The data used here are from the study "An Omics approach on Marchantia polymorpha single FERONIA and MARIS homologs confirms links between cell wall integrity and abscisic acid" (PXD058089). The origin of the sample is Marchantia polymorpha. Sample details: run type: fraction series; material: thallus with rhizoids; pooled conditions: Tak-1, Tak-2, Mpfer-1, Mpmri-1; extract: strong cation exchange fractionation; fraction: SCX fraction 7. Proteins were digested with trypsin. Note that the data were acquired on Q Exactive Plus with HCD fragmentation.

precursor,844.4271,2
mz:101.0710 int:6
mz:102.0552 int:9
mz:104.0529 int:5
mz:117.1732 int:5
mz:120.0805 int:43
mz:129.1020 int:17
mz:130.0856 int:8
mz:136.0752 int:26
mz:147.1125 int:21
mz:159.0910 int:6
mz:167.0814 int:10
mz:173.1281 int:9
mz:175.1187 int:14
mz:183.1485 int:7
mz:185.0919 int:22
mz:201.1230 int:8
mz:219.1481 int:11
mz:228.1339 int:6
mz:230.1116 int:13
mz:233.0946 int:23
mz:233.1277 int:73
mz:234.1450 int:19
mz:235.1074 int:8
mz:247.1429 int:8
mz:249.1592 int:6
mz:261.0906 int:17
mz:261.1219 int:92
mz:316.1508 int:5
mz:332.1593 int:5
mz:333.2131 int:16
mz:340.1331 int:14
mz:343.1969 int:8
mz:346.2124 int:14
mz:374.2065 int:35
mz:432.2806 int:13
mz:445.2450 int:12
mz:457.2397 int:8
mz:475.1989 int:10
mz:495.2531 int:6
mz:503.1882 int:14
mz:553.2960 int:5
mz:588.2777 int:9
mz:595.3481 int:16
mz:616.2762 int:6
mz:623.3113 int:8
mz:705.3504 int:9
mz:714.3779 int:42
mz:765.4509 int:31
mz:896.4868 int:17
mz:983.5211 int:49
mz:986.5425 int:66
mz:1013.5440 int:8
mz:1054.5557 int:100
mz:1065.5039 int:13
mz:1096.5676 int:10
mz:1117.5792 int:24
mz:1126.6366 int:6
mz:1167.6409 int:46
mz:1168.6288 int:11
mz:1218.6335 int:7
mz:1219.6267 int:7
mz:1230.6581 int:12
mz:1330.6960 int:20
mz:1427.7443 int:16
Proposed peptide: EMPYIASMGIYVVSK - 99%
Modified residues: none | Formula: C77H122N16O22S2 | Monoisotopic mass: 1686.8361 Da | Precursor mass error: +2.1 ppm | Explained intensity: 63% | Backbone bonds with an ion: 12 of 14
Ion assignments: a1 = 102.0552, imm M = 104.0529, y1-H2O = 129.1020, y1-NH3 = 130.0856, imm Y = 136.0752, y1 = 147.1125, a2 = 233.0946, int. PY-CO = 233.1277, y2 = 234.1450, b2 = 261.0906, int. PY = 261.1219, y3 = 333.2131, b3-H2O = 340.1331, int. PYI = 374.2065, y4 = 432.2806, int. PYIA = 445.2450, b4-H2O = 503.1882, y5 = 595.3481, b5-H2O = 616.2762, y13++ = 714.3779, y7 = 765.4509, y8 = 896.4868, y9 = 983.5211, y10 = 1054.5557, y11 = 1167.6409, y12 = 1330.6960, y13 = 1427.7443